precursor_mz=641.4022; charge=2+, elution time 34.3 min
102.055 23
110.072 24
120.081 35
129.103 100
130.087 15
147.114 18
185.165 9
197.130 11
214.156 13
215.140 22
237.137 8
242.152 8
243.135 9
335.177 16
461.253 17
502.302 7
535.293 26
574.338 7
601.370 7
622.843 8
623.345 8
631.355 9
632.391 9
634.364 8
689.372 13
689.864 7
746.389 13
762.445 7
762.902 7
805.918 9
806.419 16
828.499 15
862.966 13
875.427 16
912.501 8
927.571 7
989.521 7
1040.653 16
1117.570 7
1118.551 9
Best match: QILVNLVANAVK
Certainty: 99%
Modifications: none; Calculated monoisotopic mass: 1280.7816 Da; Precursor mass error: +6.4 ppm; Share of listed intensity explained: 37%; Cleavages seen: 6 of 11; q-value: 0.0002
Peak labels: y1-H2O (129.103), y1-NH3 (130.087), y1 (147.114), a2 (214.156), b2 (242.152), y5 (502.302), y6 (601.370), precursor-H2O^2+ (632.391), y8 (828.499), y9 (927.571), y10 (1040.653)

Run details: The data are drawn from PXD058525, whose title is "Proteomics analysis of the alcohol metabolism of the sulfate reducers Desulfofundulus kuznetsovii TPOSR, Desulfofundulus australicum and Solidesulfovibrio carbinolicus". Protease used: trypsin. For these measurements the instrument was Orbitrap Exploris 480 and fragmentation was done by HCD.